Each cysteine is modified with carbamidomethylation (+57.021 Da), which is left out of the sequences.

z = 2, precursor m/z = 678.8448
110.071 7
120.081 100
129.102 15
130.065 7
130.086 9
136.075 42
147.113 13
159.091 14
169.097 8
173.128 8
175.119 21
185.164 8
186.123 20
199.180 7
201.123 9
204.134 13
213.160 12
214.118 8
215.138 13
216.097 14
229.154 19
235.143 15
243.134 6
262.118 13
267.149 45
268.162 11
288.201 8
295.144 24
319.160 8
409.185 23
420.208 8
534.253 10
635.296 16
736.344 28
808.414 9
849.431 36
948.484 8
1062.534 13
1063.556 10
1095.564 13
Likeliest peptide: FFNVLTTNTDGK
Confidence: 99%
Alternative assignments: none in contention
Molecular formula: C61H93N15O20
Theoretical neutral mass: 1355.6721 Da
Precursor error: +2.1 ppm
Share of listed intensity explained: 67%
Bonds covered: 10 of 11
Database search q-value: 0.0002
Assignments: imm(F) (120.081), a2 (267.149), y8 (849.431), y7 (736.344), b2 (295.144), b3 (409.185), y2-H2O (186.123), y6 (635.296), y1-H2O (129.102), int. TN (216.097), int. LT (215.138), int. FN (262.118), y1 (147.113), y2 (204.134), y10 (1062.534), int. VL (213.160), y5 (534.253), y1-NH3 (130.086), y4 (420.208), y3 (319.160), int. VL-CO (185.164), int. NV (214.118)

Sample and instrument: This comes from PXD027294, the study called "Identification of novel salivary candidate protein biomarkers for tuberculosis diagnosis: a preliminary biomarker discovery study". The sample comes from Homo sapiens. Salivary proteins methanol/chloroform precipitated, FASP trypsin digestion, C18 desalting; nanoLC C18 (60 min 6-40% acetonitrile gradient) on Q Exactive Orbitrap, top-10 data-dependent acquisition, positive mode. Conditions of this sample: material: saliva. Protease used: trypsin. Instrument used: Q Exactive. Fragmentation used: HCD.